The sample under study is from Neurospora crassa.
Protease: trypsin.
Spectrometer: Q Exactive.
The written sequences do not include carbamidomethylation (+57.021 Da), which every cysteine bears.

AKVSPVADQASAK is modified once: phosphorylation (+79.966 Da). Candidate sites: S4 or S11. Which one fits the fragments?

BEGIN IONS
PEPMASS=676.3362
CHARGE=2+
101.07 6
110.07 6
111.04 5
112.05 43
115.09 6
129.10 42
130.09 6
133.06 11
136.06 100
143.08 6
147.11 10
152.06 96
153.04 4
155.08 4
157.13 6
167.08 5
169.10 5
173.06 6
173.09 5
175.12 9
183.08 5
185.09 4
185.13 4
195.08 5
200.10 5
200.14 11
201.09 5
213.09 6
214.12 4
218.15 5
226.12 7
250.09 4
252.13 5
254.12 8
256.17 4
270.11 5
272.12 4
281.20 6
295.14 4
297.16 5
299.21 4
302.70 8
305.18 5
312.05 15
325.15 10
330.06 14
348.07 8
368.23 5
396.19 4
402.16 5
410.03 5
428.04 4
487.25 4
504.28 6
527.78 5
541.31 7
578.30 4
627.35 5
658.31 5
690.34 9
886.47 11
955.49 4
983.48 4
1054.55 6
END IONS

So it is S4: AKVS[Phospho]PVADQASAK. With the modification on S4 there is a fit to y5 at 504.28, y7 at 690.34 and y9 at 886.47; with it on S11 there is not.

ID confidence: 99%
Fragment ions: y1-H2O (129.10) | y9 (886.47) | b2 (200.14) | y1 (147.11) | y7 (690.34) | immonium Q (101.07) | b3-H2O (281.20) | y11-H3PO4 (1054.55) | y5 (504.28) | y1-NH3 (130.09) | p-H3PO4(2+) (627.35) | y3 (305.18) | y11-H3PO4(2+) (527.78) | b4-H3PO4 (368.23) | y2 (218.15) | y10-H3PO4 (955.49) | y5-NH3 (487.25) | b3 (299.21)